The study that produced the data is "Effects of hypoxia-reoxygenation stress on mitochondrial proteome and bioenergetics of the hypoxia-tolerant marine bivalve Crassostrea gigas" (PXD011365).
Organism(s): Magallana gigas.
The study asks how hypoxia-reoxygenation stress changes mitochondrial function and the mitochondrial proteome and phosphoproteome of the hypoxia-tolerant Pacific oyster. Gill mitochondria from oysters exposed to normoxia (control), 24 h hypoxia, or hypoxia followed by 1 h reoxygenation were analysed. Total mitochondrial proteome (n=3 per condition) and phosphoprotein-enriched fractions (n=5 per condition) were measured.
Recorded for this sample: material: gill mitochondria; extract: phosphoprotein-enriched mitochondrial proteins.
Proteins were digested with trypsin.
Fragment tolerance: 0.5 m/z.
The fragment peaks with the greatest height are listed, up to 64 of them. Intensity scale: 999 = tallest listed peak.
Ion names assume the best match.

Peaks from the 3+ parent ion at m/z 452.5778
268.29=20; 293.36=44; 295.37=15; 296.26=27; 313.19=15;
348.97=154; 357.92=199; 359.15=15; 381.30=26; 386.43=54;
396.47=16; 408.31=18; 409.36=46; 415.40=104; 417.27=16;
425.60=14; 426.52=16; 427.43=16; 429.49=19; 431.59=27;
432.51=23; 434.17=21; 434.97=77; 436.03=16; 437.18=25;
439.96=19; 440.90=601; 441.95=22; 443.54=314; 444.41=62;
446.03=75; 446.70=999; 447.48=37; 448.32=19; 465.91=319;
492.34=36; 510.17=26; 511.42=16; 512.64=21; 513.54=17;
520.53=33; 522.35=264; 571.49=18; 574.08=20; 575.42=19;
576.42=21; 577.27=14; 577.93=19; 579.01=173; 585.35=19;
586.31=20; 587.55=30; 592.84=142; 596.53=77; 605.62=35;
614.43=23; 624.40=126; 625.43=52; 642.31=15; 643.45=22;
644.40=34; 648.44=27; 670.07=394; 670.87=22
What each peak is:
348.97: y(6)-H2O^2 or y(9)^3
357.92: y(6)^2
415.40: y(7)^2
446.70: p-H2O^3
465.91: y(8)^2
522.35: y(9)^2
579.01: y(10)^2
624.40: b(6)-H2O
625.43: b(6)-H2O isotope
Proposed peptide: QAILTDEHTISK (99%)
Elemental formula: C58H98N16O21
Monoisotopic mass: 1354.7092 Da
Precursor mass error: +1.7 ppm
Explained intensity: 46%
Bonds covered: 5 of 11
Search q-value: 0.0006
Observed mass: 1354.712 Da
Order taken from the database: Q1-A2, E7-K12